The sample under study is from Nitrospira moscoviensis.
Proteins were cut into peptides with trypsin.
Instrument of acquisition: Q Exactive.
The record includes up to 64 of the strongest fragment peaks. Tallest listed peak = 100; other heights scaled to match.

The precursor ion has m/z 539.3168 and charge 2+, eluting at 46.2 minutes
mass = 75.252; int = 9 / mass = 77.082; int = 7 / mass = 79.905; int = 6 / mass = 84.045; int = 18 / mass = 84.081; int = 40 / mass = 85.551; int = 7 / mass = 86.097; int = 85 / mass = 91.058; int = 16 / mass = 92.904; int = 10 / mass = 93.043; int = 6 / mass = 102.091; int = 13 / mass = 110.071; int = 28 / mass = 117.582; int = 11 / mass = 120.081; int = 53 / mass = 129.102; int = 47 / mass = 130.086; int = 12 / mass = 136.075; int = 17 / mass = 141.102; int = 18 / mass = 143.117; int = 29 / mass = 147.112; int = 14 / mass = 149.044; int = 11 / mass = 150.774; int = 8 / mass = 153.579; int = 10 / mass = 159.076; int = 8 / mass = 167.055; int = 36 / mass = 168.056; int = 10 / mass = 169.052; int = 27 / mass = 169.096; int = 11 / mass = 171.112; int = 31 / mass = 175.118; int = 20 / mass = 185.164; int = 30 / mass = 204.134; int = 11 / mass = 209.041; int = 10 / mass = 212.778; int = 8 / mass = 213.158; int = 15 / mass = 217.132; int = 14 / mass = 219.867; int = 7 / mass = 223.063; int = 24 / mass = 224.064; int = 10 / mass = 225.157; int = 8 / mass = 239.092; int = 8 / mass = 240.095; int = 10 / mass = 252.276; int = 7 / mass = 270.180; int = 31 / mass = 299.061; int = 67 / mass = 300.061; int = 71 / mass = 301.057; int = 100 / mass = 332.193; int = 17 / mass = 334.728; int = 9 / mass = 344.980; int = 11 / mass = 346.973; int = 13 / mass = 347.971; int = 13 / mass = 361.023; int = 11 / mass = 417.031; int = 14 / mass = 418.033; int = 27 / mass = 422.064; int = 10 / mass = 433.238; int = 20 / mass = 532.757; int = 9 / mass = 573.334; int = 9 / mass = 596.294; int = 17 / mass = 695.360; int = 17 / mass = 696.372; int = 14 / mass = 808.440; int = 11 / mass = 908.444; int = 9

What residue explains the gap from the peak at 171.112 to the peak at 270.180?
The residue mass of valine (V) is 99.068, which matches the gap of 99.068.

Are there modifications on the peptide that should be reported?
No, nothing to report.

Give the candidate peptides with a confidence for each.
- GLVIVYTGAGK	0.99

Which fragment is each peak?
{"Imm-L/I": 86.097, "y1-18": 129.102, "Imm-K-17": 84.081, "b2": 171.112, "b3": 270.180, "a2": 143.117, "y5": 433.238, "y6": 596.294, "y7": 695.360, "y4": 332.193, "Imm-Y": 136.075, "y1": 147.112, "y1-17": 130.086, "y8": 808.440, "y2": 204.134}

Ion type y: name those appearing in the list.
y1, y2, y4, y5, y6, y7 and y8.

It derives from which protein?
corrinoid adenosyltransferase (cobO, A0A0K2GCC1), residues 30 to 40.